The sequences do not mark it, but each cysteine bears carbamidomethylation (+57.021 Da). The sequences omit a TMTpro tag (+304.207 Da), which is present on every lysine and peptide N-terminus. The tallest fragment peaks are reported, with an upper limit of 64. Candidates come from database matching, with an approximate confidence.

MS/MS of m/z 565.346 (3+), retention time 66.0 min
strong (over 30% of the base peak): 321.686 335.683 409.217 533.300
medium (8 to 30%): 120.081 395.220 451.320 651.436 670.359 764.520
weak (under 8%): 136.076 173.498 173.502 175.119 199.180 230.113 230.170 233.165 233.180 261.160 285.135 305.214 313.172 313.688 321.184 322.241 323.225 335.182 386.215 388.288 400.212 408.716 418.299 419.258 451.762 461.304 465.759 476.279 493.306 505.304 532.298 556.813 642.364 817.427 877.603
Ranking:
#1 NGGHFLISIK - 99%
Modifications: only the fixed ones
Chemical formula: C66[13C]14H130N16[15N]4O19
Theoretical neutral mass: 1693.0172 Da
Intensity explained: 70%
Backbone bonds with an ion: 8 of 9
Source protein: RCG32973 (Fbll1, A6HDI9)
Neutral mass: 1693.016 Da
Stretches of unproven order: S8-I9
Fragment annotation:
| m/z | ion |
|---|---|
| 120.08 | F immonium |
| 233.17 | int. FL-CO |
| 261.16 | int. FL |
| 285.14 | int. HF |
| 305.21 | cleaved tag |
| 335.68 | b4++ |
| 400.21 | b5-H2O++ |
| 409.22 | b5++ |
| 419.26 | b1+ |
| 451.32 | y1+ |
| 465.76 | b6++ |
| 476.28 | b2+ |
| 505.30 | a3+ |
| 533.30 | b3+ |
| 556.81 | b8-H2O++ |
| 642.36 | a4+ |
| 651.44 | y3+ |
| 670.36 | b4+ |
| 764.52 | y4+ |
| 817.43 | b5+ |
| 877.60 | y5+ |

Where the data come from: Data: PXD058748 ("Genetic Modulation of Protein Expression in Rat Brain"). Sample organism: Rattus norvegicus. Experimental condition: material: whole brain. Proteolysis: trypsin. Setup: Orbitrap Fusion, HCD.